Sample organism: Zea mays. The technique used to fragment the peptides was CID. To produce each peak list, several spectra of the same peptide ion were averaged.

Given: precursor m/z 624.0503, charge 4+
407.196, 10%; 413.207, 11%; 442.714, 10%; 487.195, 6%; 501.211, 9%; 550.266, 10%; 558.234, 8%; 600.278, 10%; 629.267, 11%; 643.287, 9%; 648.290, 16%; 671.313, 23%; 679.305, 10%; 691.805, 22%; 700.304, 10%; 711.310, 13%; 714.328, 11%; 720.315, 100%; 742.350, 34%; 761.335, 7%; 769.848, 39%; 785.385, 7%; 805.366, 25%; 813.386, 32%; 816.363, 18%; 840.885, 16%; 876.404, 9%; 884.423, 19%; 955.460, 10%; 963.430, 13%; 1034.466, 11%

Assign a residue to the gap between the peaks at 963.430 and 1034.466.
The residue mass of alanine (A) is 71.037, which matches the gap of 71.036.

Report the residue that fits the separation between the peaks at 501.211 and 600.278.
A gap of 99.067 fits valine (V), residue mass 99.068.

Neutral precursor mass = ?
In daltons, 2492.172, from (m/z − 1.00728) × 4.

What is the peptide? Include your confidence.
IEEEVAAAAAVGSGGFAFHEHHEK, probability 0.99

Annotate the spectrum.
mz,ion
413.207,y3
487.195,internal EEEV
501.211,b4
550.266,y4
600.278,b5
648.290,y11^2
671.313,b6
679.305,y5
691.805,y12^2
711.310,y13-18^2
720.315,y13^2
742.350,b7
761.335,y14-17^2
769.848,y14^2
785.385,a8
805.366,y15^2
813.386,b8
816.363,y6
840.885,y16^2
876.404,y17^2
884.423,b9
955.460,b10
963.430,y7
1034.466,y8

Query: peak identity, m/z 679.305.
The peak at m/z 679.305 is the ion y5, which here means the last 5 residues (EHHEK), charge 1+.

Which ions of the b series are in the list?
b4, b5, b6, b7, b8, b9 and b10.

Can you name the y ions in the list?
y3, y4, y5, y6, y7, y8, y11, y12, y13, y14, y15, y16 and y17.